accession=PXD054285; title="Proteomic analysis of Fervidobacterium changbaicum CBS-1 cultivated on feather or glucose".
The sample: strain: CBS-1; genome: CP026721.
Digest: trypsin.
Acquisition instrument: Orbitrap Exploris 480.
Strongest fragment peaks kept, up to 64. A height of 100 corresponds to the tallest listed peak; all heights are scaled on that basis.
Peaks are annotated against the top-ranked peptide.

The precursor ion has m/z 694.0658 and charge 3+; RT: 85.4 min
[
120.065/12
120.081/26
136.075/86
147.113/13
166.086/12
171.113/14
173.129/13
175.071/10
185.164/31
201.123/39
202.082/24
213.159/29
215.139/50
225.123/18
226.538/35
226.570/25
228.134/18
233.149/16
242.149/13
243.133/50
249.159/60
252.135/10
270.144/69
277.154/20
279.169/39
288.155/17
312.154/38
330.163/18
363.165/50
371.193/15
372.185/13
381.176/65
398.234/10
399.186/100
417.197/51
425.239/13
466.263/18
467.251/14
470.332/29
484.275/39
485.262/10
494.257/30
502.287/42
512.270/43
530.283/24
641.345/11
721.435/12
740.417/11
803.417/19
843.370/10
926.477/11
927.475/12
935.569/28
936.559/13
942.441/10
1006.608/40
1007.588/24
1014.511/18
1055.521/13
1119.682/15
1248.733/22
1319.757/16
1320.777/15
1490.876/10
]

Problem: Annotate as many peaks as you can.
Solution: y1 +K at 147.113 | y4 +PLL at 470.332 | y6 +NH at 721.435 | y8 +TI at 935.569 | y9 +A at 1006.608 | y10 +I at 1119.682 | y11 +E at 1248.733 | y12 +A at 1319.757 | b2 +IY at 277.154 | a2 at 249.159 | internal GLA at 242.149 | internal GLAE at 371.193 | internal SNIG at 372.185 | imm. Y at 136.075

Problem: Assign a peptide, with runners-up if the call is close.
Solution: IYSNIGLAEIATINHPLLK (almost certain)

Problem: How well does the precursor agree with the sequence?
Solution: The expected m/z is 694.0649, making the error +1.3 ppm.

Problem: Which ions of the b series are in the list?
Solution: b2.

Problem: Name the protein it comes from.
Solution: HDIG domain-containing protein (CBS1_03005, A0ABX5QR19), residues 220 to 238.

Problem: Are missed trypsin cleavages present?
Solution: None were missed.